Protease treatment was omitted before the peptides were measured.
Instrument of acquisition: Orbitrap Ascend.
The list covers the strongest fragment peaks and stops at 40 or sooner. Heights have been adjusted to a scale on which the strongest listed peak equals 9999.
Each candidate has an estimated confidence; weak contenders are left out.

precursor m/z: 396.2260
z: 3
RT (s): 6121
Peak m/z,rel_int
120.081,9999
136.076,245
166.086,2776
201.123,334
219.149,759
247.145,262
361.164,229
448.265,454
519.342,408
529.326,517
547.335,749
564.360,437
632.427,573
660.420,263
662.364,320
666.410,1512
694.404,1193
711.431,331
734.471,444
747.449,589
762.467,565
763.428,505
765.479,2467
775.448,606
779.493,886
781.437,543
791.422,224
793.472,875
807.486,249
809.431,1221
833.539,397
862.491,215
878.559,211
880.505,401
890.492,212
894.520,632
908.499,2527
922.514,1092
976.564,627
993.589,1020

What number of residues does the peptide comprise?
Residues: 9.

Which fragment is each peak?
{"y1": 166.086, "b3": 448.265, "b4": 547.335, "b5": 694.404, "b6": 793.472, "b7": 908.499, "b4-H2O": 529.326, "b7-H2O": 890.492, "a4": 519.342, "a5": 666.410, "a6": 765.479, "a7": 880.505, "int VF-CO": 219.149, "int VF": 247.145, "immonium F": 120.081, "immonium Y": 136.076}

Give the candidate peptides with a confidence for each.
1. RYKVFVDLF - 99%

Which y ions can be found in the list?
y1.

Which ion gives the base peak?
m/z 120.081, ion immonium F, the immonium ion of phenylalanine.